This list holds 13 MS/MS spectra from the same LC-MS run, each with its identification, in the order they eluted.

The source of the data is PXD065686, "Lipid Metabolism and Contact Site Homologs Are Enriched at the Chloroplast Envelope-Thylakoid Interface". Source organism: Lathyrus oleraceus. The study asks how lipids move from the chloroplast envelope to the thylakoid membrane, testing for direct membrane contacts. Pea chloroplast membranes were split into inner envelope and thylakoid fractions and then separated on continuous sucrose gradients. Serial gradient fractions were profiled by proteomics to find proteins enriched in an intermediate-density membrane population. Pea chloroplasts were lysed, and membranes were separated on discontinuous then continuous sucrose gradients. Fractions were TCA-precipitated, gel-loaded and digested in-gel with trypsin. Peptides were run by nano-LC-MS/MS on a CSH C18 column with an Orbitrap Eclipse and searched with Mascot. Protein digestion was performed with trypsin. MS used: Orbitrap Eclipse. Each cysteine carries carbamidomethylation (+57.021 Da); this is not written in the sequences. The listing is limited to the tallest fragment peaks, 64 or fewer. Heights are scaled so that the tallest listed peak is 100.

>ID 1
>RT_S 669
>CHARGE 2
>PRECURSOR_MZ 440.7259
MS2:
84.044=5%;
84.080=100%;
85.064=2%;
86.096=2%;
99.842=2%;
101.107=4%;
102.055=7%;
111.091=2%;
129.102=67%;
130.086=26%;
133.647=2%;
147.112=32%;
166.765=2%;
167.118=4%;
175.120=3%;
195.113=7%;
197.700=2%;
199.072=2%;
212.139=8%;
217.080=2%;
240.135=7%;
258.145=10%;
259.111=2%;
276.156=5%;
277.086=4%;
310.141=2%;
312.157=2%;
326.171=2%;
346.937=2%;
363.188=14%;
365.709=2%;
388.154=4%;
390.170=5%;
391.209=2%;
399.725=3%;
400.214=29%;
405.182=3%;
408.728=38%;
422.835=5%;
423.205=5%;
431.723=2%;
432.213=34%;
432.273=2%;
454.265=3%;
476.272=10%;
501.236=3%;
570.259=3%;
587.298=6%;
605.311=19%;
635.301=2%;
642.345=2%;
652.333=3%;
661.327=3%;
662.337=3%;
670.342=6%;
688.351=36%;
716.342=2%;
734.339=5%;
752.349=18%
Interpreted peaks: 84.080 [imm K-NH3] | 129.102 [y1-H2O+] | 408.728 [precursor-CH4SO++] | 688.351 [y6-CH4SO+] | 432.213 [precursor-NH3++] | 147.112 [y1+] | 130.086 [y1-NH3+] | 605.311 [y5+] | 752.349 [y6+] | 363.188 [y3+] | 476.272 [y4+] | 258.145 [y2-H2O+] | 212.139 [b2-CH4SO+] | 102.055 [imm E] | 670.342 [b6-CH4SO+] | 587.298 [y5-H2O+] | 276.156 [y2+] | 390.170 [int M[Oxidation]EL] | 734.339 [b6+] | 84.044 [imm E-H2O] | 388.154 [b3-NH3+] | 101.107 [a1+] | 501.236 [b4-NH3+] | 454.265 [b4-CH4SO+] | 405.182 [b3+] | 259.111 [b2-NH3+] | 431.723 [precursor-H2O++] | 86.096 [imm L/I]
Match: KM[Oxidation]ELSEK - very strong, 99%
Mods: oxidation on M2
Formula: C36H65N9O14S
Intensity explained: 80%
Bonds covered: 6 of 6

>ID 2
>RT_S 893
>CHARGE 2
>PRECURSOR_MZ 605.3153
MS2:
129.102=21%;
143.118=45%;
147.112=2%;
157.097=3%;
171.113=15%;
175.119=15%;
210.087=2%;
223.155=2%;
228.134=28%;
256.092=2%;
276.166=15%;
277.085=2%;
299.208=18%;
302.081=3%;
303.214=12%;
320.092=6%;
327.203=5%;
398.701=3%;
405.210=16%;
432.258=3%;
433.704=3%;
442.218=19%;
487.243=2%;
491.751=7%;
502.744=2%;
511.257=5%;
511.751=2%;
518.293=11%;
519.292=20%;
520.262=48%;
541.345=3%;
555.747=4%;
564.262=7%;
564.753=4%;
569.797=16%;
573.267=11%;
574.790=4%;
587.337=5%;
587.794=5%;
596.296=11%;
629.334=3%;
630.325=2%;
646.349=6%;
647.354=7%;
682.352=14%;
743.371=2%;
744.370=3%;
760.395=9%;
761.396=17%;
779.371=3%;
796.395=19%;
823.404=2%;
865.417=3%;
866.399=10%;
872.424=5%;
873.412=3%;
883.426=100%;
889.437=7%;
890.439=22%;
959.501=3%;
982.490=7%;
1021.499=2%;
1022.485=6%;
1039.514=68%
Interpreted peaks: 883.426 [y7+] | 1039.514 [y9+] | 520.262 [y9++] | 143.118 [a2+] | 228.134 [b3+] | 129.102 [int VG-CO] | 519.292 [y4+] | 796.395 [y6+] | 442.218 [y7++] | 299.208 [a4+] | 569.797 [y10++] | 175.119 [y1+] | 171.113 [b2+] | 682.352 [y5+] | 303.214 [y2+] | 866.399 [y7-NH3+] | 491.751 [y8++] | 982.490 [y8+] | 1022.485 [y9-NH3+] | 327.203 [b4+] | 865.417 [y7-H2O+] | 157.097 [int VG] | 779.371 [y6-NH3+] | 398.701 [y6++] | 433.704 [y7-NH3++] | 432.258 [y3+] | 511.751 [y9-NH3++] | 1021.499 [y9-H2O+]
Match: AVGVSNYSEKR - very strong, 99%
Mods: none
Formula: C51H84N16O18
Intensity explained: 70%
Bonds covered: 10 of 10

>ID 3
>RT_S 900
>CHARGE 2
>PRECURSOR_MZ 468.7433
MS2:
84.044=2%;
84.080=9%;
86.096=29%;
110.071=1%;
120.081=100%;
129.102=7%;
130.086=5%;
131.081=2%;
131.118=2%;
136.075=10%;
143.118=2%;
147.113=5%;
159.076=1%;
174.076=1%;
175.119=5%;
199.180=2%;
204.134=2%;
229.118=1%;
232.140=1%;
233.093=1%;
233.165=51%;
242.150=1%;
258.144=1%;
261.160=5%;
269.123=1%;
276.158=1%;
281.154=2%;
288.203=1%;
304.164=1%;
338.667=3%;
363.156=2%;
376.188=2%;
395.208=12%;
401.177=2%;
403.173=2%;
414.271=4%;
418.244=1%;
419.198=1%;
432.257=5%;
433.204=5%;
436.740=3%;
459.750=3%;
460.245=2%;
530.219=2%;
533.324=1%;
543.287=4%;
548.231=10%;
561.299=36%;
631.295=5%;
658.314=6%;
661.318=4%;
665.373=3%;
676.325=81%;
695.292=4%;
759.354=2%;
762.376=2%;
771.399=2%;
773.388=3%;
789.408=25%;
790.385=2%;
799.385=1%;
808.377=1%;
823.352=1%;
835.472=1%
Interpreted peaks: 120.081 [imm F] | 676.325 [y5+] | 233.165 [a2+] | 561.299 [y4+] | 86.096 [imm L/I] | 789.408 [y6+] | 395.208 [y6++] | 84.080 [imm K-NH3] | 129.102 [y1-H2O+] | 658.314 [y5-H2O+] | 147.113 [y1+] | 432.257 [y3+] | 130.086 [y1-NH3+] | 261.160 [b2+] | 543.287 [y4-H2O+] | 338.667 [y5++] | 771.399 [y6-H2O+] | 84.044 [imm E-H2O] | 401.177 [int DER] | 376.188 [b3+] | 281.154 [y4++] | 530.219 [int DERE] | 276.158 [y2+] | 258.144 [y2-H2O+] | 229.118 [int LD]
Match: FLDEREK - very strong, 99%
Mods: none
Formula: C41H65N11O14
Intensity explained: 80%
Bonds covered: 6 of 6

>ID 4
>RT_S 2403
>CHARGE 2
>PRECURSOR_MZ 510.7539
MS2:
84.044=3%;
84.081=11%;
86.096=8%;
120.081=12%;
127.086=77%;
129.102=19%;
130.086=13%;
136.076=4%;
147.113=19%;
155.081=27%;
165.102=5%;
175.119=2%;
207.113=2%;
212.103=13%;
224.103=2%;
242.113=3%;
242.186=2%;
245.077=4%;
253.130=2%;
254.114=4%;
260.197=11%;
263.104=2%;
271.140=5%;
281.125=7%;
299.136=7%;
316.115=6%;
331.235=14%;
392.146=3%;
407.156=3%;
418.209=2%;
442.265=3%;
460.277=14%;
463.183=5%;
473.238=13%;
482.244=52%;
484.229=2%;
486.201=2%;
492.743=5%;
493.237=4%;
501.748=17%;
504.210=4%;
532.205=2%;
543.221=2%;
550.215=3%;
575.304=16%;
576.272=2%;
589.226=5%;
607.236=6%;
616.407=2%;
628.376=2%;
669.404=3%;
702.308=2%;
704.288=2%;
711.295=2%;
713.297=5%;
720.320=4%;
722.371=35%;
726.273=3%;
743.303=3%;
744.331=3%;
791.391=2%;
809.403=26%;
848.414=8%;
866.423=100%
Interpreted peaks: 866.423 [y8+] | 127.086 [a2+] | 482.244 [y9++] | 722.371 [y6+] | 155.081 [b2+] | 809.403 [y7+] | 129.102 [y1-H2O+] | 147.113 [y1+] | 501.748 [precursor-H2O++] | 575.304 [y5+] | 331.235 [y3+] | 460.277 [y4+] | 130.086 [y1-NH3+] | 212.103 [b3+] | 473.238 [y9-H2O++] | 120.081 [imm F] | 260.197 [y2+] | 84.081 [imm K-NH3] | 848.414 [y8-H2O+] | 86.096 [imm L/I] | 281.125 [b4-H2O+] | 299.136 [b4+] | 316.115 [int DEA] | 271.140 [a4+] | 463.183 [int FDEA] | 504.210 [int PGSFD] | 245.077 [int DE] | 84.044 [imm E-H2O] | 242.113 [int PGS] | 743.303 [b8-H2O+] | 392.146 [int FDE] | 442.265 [y4-H2O+] | 407.156 [int GSFD] | 791.391 [y7-H2O+] | 263.104 [int FD] | 242.186 [y2-H2O+] | 543.221 [b6-H2O+] | 224.103 [int PGS-H2O]
Match: GPGSFDEALK - very strong, 99%
Mods: none
Formula: C45H69N11O16
Intensity explained: 88%
Bonds covered: 9 of 9

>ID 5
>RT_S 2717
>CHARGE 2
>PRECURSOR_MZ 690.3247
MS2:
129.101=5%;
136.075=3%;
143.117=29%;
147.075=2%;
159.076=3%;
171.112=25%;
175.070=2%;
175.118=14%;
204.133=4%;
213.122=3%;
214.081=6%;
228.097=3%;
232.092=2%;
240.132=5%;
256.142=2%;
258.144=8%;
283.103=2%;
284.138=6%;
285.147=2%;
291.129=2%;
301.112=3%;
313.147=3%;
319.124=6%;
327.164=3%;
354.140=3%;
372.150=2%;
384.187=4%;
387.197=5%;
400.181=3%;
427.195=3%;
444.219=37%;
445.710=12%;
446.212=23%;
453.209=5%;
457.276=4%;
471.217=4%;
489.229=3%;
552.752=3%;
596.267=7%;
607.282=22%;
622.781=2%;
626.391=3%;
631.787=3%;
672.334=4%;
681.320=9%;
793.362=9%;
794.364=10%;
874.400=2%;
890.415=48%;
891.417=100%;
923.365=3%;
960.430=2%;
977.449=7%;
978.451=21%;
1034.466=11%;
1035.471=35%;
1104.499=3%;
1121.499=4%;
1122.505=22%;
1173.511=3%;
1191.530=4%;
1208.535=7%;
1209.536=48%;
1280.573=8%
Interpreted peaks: 891.417 [y7+ iso1] | 890.415 [y7+] | 1209.536 [y11+ iso1] | 444.219 [y4+] | 1035.471 [y9+ iso1] | 143.117 [a2+] | 171.112 [b2+] | 446.212 [y7++ iso1] | 1122.505 [y10+ iso1] | 607.282 [y5+] | 978.451 [y8+ iso1] | 175.118 [y1+] | 445.710 [y7++] | 1034.466 [y9+] | 794.364 [y6+ iso1] | 793.362 [y6+] | 258.144 [b3+] | 1208.535 [y11+] | 977.449 [y8+] | 214.081 [int SSG-H2O] | 284.138 [int PW] | 319.124 [int SSGS] | 387.197 [y3+] | 240.132 [b3-H2O+] | 1121.499 [y10+] | 471.217 [b6-H2O+] | 384.187 [b5-H2O+] | 427.195 [y4-NH3+] | 489.229 [b6+] | 327.164 [b4-H2O+] | 159.076 [int AS] | 136.075 [imm Y] | 147.075 [int SS-CO] | 232.092 [int SSG] | 175.070 [int SS] | 256.142 [int PW-CO]
Match: VASSGSPWYGPDR as its M+1 isotope - strong, 90%
Mods: none
Formula: C61H87N17O20
Intensity explained: 85%
Bonds covered: 10 of 12

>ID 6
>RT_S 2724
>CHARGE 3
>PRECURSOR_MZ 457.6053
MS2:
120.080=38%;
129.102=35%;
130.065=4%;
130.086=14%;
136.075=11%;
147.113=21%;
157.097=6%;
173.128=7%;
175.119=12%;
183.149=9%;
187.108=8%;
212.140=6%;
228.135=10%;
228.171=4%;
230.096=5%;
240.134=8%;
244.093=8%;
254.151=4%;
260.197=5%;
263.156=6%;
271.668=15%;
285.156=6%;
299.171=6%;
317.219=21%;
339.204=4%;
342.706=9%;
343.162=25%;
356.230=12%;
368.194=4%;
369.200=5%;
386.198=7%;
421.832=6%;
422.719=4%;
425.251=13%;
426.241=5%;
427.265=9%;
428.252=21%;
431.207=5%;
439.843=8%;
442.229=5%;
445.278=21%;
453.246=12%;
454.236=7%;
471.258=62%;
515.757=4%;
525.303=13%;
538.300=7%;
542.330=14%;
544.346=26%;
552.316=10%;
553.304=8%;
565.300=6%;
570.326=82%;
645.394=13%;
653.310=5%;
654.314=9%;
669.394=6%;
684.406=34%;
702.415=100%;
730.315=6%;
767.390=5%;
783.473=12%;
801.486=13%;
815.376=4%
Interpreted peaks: 702.415 [y7+] | 570.326 [b5+] | 471.258 [b4+] | 129.102 [y1-H2O+] | 684.406 [y7-H2O+] | 544.346 [y5+] | 343.162 [int VQD] | 445.278 [y4+] | 317.219 [y3+] | 428.252 [y4-NH3+] | 147.113 [y1+] | 542.330 [a5+] | 130.086 [y1-NH3+] | 801.486 [y8+] | 645.394 [y6+] | 356.230 [b3+] | 783.473 [y8-H2O+] | 453.246 [b4-H2O+] | 552.316 [b5-H2O+] | 228.135 [int VQ] | 342.706 [y7-H2O++] | 427.265 [y4-H2O+] | 553.304 [b5-NH3+] | 244.093 [int QD] | 299.171 [int QGI] | 669.394 [b6+] | 285.156 [int VQG] | 157.097 [int VG] | 442.229 [int VQDV] | 260.197 [y2+] | 339.204 [b3-NH3+] | 228.171 [b2+]
Match: KVQDVVGTVQGIK - very strong, 99%
Mods: none
Formula: C60H107N17O19
Intensity explained: 71%
Bonds covered: 11 of 12

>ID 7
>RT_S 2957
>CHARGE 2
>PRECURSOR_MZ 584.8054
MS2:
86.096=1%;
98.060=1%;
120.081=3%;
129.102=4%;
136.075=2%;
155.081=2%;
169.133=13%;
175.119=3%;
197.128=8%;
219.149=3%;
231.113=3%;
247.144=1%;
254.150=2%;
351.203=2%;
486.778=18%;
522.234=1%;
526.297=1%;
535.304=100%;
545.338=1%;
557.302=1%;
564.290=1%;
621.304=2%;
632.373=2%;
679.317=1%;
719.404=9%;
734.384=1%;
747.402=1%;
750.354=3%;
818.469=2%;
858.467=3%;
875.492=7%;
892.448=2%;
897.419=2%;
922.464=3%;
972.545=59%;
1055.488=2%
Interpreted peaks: 858.467 [y8-CH4SO+] | 120.081 [imm F] | 219.149 [a2+] | 922.464 [y8+] | 175.119 [y1+] | 621.304 [y5+] | 86.096 [imm L/I] | 522.234 [y4+] | 557.302 [y5-CH4SO+] | 247.144 [b2+] | 734.384 [y6+]
Match: VFSTLVAEM[Oxidation]R - strong, 90%
Mods: oxidation on M9
Formula: C51H85N13O16S
Intensity explained: 8%
Bonds covered: 5 of 9
Likely interfering peptide: VPPGVSSGSILR (2+), giving 197.128 [b2+] | 351.203 [b4+] | 545.338 [y5+] | 632.373 [y6+] | 719.404 [y7+] | 818.469 [y8+] | 875.492 [y9+] | 972.545 [y10+]

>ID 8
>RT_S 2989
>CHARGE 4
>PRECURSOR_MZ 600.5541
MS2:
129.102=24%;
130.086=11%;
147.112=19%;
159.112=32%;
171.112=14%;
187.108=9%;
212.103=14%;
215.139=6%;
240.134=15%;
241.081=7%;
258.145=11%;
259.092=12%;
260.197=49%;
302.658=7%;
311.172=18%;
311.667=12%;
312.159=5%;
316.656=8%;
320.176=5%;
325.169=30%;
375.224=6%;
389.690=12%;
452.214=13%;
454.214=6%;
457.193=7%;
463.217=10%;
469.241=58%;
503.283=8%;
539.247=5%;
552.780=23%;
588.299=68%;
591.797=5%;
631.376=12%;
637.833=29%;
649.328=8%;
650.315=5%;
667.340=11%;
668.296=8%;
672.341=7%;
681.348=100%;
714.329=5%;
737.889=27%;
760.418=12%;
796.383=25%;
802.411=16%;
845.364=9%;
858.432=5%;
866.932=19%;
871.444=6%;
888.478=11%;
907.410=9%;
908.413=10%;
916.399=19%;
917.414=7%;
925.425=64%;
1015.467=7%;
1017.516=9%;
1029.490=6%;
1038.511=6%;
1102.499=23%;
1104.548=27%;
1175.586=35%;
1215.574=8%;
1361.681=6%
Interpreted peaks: 681.348 [y12++] | 588.299 [y10++] | 925.425 [b8+] | 469.241 [b4+] | 260.197 [y2+] | 1175.586 [y10+] | 159.112 [int SV-CO] | 325.169 [b6-H2O++] | 637.833 [y11++] | 1104.548 [y9+] | 737.889 [y13++] | 796.383 [b7+] | 129.102 [y1-H2O+] | 552.780 [y9++] | 866.932 [y15++] | 147.112 [y1+] | 802.411 [y14++] | 240.134 [b2-H2O+] | 212.103 [int PN] | 171.112 [int VA] | 452.214 [b4-NH3+] | 760.418 [y6+] | 389.690 [b7-H2O++] | 631.376 [y5+] | 259.092 [int EE] | 888.478 [y7+] | 130.086 [y1-NH3+] | 667.340 [b6+] | 258.145 [b2+] | 463.217 [b8++] | 908.413 [b8-H2O+ iso1] | 187.108 [int SV] | 907.410 [b8-H2O+] | 1017.516 [y8+] | 649.328 [b6-H2O+] | 503.283 [y4+] | 241.081 [int EE-H2O] | 672.341 [y12-H2O++] | 457.193 [int PTEE] | 454.214 [b8-H2O++] | 375.224 [y3+] | 871.444 [y7-NH3+] | 1038.511 [b9+] | 1361.681 [y12+] | 650.315 [b6-NH3+] | 539.247 [int PNPTE]
Match: KEPNPTEEISVASEQEKQDIK - very strong, 99%
Mods: none
Formula: C101H167N27O40
Intensity explained: 85%
Bonds covered: 17 of 20

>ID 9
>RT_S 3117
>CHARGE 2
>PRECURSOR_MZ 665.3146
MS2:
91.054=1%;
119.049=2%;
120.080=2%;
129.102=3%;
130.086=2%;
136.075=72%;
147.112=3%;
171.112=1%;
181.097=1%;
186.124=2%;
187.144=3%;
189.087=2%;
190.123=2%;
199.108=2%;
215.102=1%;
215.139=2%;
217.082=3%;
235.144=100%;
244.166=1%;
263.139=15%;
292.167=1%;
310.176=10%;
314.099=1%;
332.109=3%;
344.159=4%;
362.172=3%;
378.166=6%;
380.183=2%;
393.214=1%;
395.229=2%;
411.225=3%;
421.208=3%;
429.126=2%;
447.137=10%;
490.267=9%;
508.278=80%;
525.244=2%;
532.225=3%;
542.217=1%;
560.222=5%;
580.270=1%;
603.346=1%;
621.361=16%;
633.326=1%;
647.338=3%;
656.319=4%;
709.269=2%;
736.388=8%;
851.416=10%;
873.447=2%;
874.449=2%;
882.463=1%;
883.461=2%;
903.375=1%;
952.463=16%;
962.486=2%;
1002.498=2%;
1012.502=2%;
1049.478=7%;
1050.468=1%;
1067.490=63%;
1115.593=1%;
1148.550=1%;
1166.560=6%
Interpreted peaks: 235.144 [a2+] | 508.278 [y4+] | 136.075 [imm Y] | 1067.490 [y9+] | 621.361 [y5+] | 952.463 [y8+] | 263.139 [b2+] | 851.416 [y7+] | 447.137 [int DTDD] | 310.176 [y2+] | 490.267 [y4-H2O+] | 736.388 [y6+] | 1049.478 [y9-H2O+] | 1166.560 [y10+] | 378.166 [b3+] | 344.159 [int PTY-H2O] | 217.082 [int DT] | 147.112 [y1+] | 411.225 [y3+] | 332.109 [int DTD] | 362.172 [int PTY] | 129.102 [y1-H2O+] | 130.086 [y1-NH3+] | 525.244 [y9-H2O++] | 199.108 [int PT] | 189.087 [int DT-CO] | 709.269 [b6+] | 314.099 [int DTD-H2O] | 171.112 [int PT-CO] | 215.102 [int VD] | 181.097 [int PT-H2O] | 292.167 [y2-H2O+] | 603.346 [y5-H2O+] | 393.214 [y3-H2O+] | 1148.550 [y10-H2O+] | 1050.468 [y9-NH3+]
Match: YVDTDDIPTYK - very strong, 99%
Mods: none
Formula: C60H88N12O22
Intensity explained: 89%
Bonds covered: 10 of 10

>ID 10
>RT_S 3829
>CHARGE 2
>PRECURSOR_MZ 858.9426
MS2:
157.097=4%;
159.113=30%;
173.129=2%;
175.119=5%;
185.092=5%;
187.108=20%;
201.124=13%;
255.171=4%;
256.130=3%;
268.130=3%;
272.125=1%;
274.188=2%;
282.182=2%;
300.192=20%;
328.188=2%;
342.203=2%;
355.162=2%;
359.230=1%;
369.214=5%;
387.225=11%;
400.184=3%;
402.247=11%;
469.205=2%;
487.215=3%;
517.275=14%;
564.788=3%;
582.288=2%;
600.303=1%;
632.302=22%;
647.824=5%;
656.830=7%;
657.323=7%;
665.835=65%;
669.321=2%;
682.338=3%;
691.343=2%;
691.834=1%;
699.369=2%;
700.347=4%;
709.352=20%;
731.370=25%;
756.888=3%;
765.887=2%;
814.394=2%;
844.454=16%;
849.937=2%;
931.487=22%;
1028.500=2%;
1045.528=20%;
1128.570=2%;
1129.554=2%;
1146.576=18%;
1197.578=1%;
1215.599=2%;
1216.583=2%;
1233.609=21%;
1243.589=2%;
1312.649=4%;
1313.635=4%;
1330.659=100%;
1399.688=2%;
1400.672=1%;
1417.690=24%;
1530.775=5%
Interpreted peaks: 1330.659 [y12+] | 665.835 [y12++] | 159.113 [a2+] | 731.370 [y6+] | 1417.690 [y13+] | 632.302 [y5+] | 931.487 [y8+] | 1233.609 [y11+] | 1045.528 [y9+] | 709.352 [y13++] | 300.192 [b3+] | 187.108 [b2+] | 1146.576 [y10+] | 844.454 [y7+] | 517.275 [y4+] | 201.124 [int LS] | 402.247 [y3+] | 387.225 [b4+] | 656.830 [y12-H2O++] | 657.323 [y12-NH3++] | 175.119 [y1+] | 369.214 [b4-H2O+] | 1530.775 [y14+] | 185.092 [int SP] | 157.097 [int SP-CO] | 1313.635 [y12-NH3+] | 1312.649 [y12-H2O+] | 700.347 [y13-H2O++] | 564.788 [y10-H2O++] | 487.215 [int PSTNS] | 400.184 [int PSTN] | 756.888 [y14-H2O++] | 173.129 [int LS-CO] | 328.188 [int LVD] | 849.937 [precursor-H2O++] | 274.188 [y2+] | 282.182 [b3-H2O+] | 1399.688 [y13-H2O+] | 1028.500 [y9-NH3+] | 1215.599 [y11-H2O+] | 1129.554 [y10-NH3+] | 1128.570 [y10-H2O+] | 765.887 [y14++] | 1216.583 [y11-NH3+] | 272.125 [int SPS] | 600.303 [int PSTNSL] | 1400.672 [y13-NH3+] | 359.230 [a4+]
Match: SVLSPSTNSLVDDQVR - very strong, 99%
Mods: none
Formula: C71H121N21O28
Intensity explained: 94%
Bonds covered: 14 of 15

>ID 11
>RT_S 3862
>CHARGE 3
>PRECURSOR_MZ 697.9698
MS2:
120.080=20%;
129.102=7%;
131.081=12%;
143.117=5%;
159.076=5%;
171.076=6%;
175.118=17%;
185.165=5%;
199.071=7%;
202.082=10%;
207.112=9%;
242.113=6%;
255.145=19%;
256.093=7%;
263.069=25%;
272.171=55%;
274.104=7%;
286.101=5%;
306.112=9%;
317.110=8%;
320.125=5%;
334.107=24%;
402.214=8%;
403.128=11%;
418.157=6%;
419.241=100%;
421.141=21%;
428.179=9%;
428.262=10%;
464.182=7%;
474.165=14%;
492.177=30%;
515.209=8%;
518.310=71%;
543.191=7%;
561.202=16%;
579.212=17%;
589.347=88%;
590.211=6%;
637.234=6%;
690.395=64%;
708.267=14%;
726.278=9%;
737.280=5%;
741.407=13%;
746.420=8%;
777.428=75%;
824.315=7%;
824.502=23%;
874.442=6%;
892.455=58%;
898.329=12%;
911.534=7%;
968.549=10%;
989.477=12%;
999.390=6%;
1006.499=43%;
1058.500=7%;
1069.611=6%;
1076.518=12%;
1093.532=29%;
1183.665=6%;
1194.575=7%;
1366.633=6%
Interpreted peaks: 419.241 [y3+] | 589.347 [y5+] | 777.428 [y7+] | 518.310 [y4+] | 690.395 [y6+] | 892.455 [y8+] | 272.171 [y2+] | 1006.499 [y9+] | 492.177 [b5+] | 1093.532 [y10+] | 263.069 [int M[Oxidation]D] | 334.107 [int AM[Oxidation]D] | 421.141 [b4+] | 120.080 [imm F] | 255.145 [y2-NH3+] | 175.118 [y1+] | 579.212 [b6+] | 561.202 [b6-H2O+] | 474.165 [b5-H2O+] | 708.267 [b7-H2O+] | 989.477 [y9-NH3+] | 131.081 [a2+] | 1076.518 [y10-NH3+] | 898.329 [b9+] | 403.128 [b4-H2O+] | 202.082 [int SN] | 428.179 [b5-CH4SO+] | 306.112 [b3+] | 726.278 [b7+] | 317.110 [int SND] | 402.214 [y3-NH3+] | 515.209 [b6-CH4SO+] | 256.093 [int DAS-H2O] | 274.104 [int DAS] | 464.182 [a5+] | 1194.575 [y11+] | 242.113 [b3-CH4SO+] | 874.442 [y8-H2O+] | 1366.633 [y13+] | 418.157 [int DTSN] | 320.125 [int FGD] | 159.076 [b2+]
Match: SAM[Oxidation]DASFGDTSNDSTAVFPR - very strong, 99%
Mods: oxidation on M3
Formula: C86H130N24O35S
Intensity explained: 85%
Bonds covered: 17 of 19

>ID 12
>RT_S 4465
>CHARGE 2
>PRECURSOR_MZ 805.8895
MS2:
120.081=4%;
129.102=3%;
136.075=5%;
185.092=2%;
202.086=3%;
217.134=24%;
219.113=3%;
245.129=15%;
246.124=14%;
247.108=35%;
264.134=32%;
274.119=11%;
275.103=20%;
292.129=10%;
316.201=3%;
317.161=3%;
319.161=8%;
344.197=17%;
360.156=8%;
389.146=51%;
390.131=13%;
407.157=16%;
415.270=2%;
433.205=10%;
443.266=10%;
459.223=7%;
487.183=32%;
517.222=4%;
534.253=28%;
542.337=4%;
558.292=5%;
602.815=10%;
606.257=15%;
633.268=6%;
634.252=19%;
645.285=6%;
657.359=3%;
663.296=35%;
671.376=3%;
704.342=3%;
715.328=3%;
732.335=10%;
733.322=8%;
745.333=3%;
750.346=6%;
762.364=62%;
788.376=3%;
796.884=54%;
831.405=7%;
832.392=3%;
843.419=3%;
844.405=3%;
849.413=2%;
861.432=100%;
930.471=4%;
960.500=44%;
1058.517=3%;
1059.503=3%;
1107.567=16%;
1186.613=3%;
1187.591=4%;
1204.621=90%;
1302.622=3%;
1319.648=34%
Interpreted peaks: 861.432 [y8+] | 1204.621 [y11+] | 762.364 [y7+] | 796.884 [precursor-H2O++] | 389.146 [b3-H2O+] | 960.500 [y9+] | 663.296 [y6+] | 1319.648 [y12+] | 487.183 [b4-NH3+] | 264.134 [a2+] | 534.253 [y5+] | 217.134 [int PF-CO] | 275.103 [b2-NH3+] | 634.252 [b5-NH3+] | 344.197 [int PFV] | 1107.567 [y10+] | 407.157 [b3+] | 245.129 [int PF] | 390.131 [b3-NH3+] | 274.119 [b2-H2O+] | 602.815 [y11++] | 292.129 [b2+] | 443.266 [int PFVV] | 732.335 [b6-H2O+] | 433.205 [y4+] | 733.322 [b6-NH3+] | 319.161 [y3+] | 360.156 [int DPF] | 459.223 [int DPFV] | 831.405 [b7-H2O+] | 645.285 [y6-H2O+] | 633.268 [b5-H2O+] | 750.346 [b6+] | 136.075 [imm Y] | 542.337 [int PFVVV] | 120.081 [imm F] | 517.222 [y5-NH3+] | 930.471 [b8-H2O+] | 1187.591 [y11-NH3+] | 843.419 [y8-H2O+] | 671.376 [int PFVVVE] | 1302.622 [y12-NH3+] | 129.102 [y1-H2O+] | 844.405 [y8-NH3+] | 745.333 [y7-NH3+] | 1186.613 [y11-H2O+] | 832.392 [b7-NH3+] | 849.413 [b7+]
Match: QYDPFVVVETNGDK - very strong, 99%
Mods: none
Formula: C72H107N17O25
Intensity explained: 89%
Bonds covered: 10 of 13

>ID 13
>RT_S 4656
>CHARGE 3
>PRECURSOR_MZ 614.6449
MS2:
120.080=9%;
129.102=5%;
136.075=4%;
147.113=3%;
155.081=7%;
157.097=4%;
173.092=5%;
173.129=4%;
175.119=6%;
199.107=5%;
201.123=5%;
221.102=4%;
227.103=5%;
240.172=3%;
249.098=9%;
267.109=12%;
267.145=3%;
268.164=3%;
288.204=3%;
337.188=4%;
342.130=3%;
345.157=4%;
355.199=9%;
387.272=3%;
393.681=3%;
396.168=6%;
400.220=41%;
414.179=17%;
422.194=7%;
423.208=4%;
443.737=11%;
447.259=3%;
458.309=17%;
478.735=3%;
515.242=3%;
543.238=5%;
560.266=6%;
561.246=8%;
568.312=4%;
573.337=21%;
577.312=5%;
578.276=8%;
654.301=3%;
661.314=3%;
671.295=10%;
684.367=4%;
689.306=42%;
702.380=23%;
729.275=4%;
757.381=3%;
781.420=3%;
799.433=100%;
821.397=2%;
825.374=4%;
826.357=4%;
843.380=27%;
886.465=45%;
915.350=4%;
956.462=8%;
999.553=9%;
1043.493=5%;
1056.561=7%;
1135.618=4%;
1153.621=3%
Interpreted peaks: 799.433 [y7+] | 886.465 [y8+] | 689.306 [b5+] | 400.220 [y7++] | 843.380 [b7+] | 702.380 [y6+] | 573.337 [y5+] | 458.309 [y4+] | 414.179 [b3+] | 267.109 [b2+] | 443.737 [y8++] | 671.295 [b5-H2O+] | 120.080 [imm F] | 249.098 [b2-H2O+] | 999.553 [y9+] | 355.199 [int PGLS] | 956.462 [b8+] | 561.246 [b4+] | 422.194 [b7++] | 155.081 [int PG] | 1056.561 [y10+] | 175.119 [y1+] | 396.168 [b3-H2O+] | 560.266 [int HFFQ] | 227.103 [int PE] | 543.238 [b4-H2O+] | 577.312 [y11++] | 199.107 [int PE-CO] | 201.123 [int LS] | 1043.493 [b9+] | 568.312 [y11-H2O++] | 826.357 [b7-NH3+] | 1135.618 [y11-H2O+] | 173.129 [int LS-CO] | 345.157 [b5++] | 684.367 [y6-H2O+] | 825.374 [b7-H2O+] | 393.681 [b6++] | 342.130 [int PED] | 661.314 [a5+] | 387.272 [y3+] | 478.735 [b8++] | 288.204 [y2+] | 781.420 [y7-H2O+] | 1153.621 [y11+] | 268.164 [int PGL]
Match: EHFFQPGLSPEDAVLR - very strong, 99%
Mods: none
Formula: C84H124N22O25
Intensity explained: 89%
Bonds covered: 14 of 15